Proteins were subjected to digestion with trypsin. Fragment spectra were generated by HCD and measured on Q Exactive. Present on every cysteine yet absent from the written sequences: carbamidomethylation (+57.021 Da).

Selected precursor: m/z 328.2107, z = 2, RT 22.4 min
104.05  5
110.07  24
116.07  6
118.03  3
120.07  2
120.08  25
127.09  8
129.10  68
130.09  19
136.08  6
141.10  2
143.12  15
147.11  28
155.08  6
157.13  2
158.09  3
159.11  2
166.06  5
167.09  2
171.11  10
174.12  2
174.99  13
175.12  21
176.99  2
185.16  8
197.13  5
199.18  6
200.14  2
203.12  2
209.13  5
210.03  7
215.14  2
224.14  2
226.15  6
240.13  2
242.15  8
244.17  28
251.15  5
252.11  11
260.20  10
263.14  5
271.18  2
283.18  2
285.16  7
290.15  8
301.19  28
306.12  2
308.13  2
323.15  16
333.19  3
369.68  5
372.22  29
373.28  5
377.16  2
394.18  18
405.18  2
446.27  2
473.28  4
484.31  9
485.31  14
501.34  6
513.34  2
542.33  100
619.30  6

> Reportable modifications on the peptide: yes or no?
None to report.

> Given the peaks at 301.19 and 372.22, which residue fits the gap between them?
Taking the difference yields 71.03, in agreement with alanine (A), residue mass 71.04.

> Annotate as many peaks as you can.
mz,ion
147.11,y1 +K
244.17,y2 +P
301.19,y3 +G
372.22,y4 +A
485.31,y5 +I
542.33,y6 +G
171.11,b2 +IG
129.10,y1-H2O
130.09,y1-NH3
226.15,y2-H2O
283.18,y3-H2O
143.12,a2
127.09,GP-CO internal
155.08,GP internal
242.15,GIA internal

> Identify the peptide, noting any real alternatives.
IGIAGPK
Confidence: 0.99

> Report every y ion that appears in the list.
y1, y2, y3, y4, y5 and y6.

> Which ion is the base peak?
Identity of m/z 542.33: y6 - the last 6 residues (GIAGPK), charge 1+.

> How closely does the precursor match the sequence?
Expected m/z 328.2105; deviation +0.6 ppm.

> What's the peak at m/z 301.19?
The peak at m/z 301.19 is y3: the last 3 residues (GPK), charge 1+.